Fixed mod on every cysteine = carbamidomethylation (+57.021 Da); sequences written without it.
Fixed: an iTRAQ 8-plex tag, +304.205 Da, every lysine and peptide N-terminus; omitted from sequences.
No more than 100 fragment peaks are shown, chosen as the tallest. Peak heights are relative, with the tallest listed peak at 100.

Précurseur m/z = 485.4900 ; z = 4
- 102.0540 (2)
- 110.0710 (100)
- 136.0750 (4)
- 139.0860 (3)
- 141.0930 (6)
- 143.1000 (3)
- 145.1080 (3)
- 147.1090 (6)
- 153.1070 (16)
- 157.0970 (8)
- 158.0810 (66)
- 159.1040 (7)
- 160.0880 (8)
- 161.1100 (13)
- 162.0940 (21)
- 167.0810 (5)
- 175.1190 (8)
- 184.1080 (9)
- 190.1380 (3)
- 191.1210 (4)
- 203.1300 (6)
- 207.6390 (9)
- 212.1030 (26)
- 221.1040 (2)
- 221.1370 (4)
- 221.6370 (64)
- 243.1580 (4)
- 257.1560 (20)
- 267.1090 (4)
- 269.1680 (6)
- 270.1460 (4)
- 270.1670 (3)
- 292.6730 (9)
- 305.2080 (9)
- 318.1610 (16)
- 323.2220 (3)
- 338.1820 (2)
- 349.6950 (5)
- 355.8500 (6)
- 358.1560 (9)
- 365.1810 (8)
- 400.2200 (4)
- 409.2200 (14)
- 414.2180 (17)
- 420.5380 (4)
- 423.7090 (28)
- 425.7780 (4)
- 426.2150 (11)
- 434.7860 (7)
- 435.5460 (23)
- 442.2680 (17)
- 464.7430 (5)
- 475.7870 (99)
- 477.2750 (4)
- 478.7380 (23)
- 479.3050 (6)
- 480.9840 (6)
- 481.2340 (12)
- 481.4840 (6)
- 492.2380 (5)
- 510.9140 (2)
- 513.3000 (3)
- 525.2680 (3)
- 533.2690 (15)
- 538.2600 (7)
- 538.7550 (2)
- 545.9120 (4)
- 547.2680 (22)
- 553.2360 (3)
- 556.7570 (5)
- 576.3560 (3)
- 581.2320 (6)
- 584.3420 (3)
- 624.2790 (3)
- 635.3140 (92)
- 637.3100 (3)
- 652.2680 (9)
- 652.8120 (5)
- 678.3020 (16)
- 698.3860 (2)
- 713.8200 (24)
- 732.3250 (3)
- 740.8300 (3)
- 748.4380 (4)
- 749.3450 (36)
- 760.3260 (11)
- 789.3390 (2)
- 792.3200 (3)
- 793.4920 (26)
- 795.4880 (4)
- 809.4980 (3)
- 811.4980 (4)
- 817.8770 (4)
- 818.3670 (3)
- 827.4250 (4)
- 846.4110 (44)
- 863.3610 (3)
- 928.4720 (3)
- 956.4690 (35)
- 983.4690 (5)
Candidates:
- HAANEEHPNPEAYR	almost certain, 99%
PTMs: only the fixed ones | Calculated monoisotopic mass: 1937.9287 Da | Error: +1.1 ppm | Explained intensity: 60% | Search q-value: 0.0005 | Protein match: 60S ribosomal protein L18a (PTTT1_LOCUS14136, A0A8J9T2G5) | Observed mass: 1937.931 Da | Order not fixed by the main ion series: none
Fragment annotation: 175.1190 (y1); 338.1820 (y2); 409.2200 (y3); 538.2600 (y4); 635.3140 (y5); 318.1610 (y5++); 749.3450 (y6); 846.4110 (y7); 423.7090 (y7++); 983.4690 (y8); 492.2380 (y8++); 556.7570 (y9++); 678.3020 (y11++); 713.8200 (y12++); 442.2680 (b1); 221.6370 (b1++); 513.3000 (b2); 257.1560 (b2++); 584.3420 (b3); 292.6730 (b3++); 698.3860 (b4); 349.6950 (b4++); 827.4250 (b5); 414.2180 (b5++); 956.4690 (b6); 478.7380 (b6++); 547.2680 (b7++); 365.1810 (b7+++); 652.8120 (b9++); 435.5460 (b9+++); 510.9140 (b11+++); 732.3250 (y6-NH3); 740.8300 (y13-NH3++); 538.7550 (b7-NH3++); 928.4720 (a6); 480.9840 (prec-H2O++++); 481.2340 (prec-NH3++++); 184.1080 (PN-CO internal); 212.1030 (PN internal); 267.1090 (EH internal); 102.0540 (E immonium); 110.0710 (H immonium); 136.0750 (Y immonium); 481.4840 (prec-NH3++++ isotope)

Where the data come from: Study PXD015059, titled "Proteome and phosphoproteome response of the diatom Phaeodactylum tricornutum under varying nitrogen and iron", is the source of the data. Taxon: Phaeodactylum tricornutum. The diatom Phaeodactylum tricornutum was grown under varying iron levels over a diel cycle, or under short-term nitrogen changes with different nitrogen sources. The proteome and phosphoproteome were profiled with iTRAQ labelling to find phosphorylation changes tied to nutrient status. The sample: material: cells. Enzyme: trypsin. Note that the instrument was LTQ Orbitrap Velos.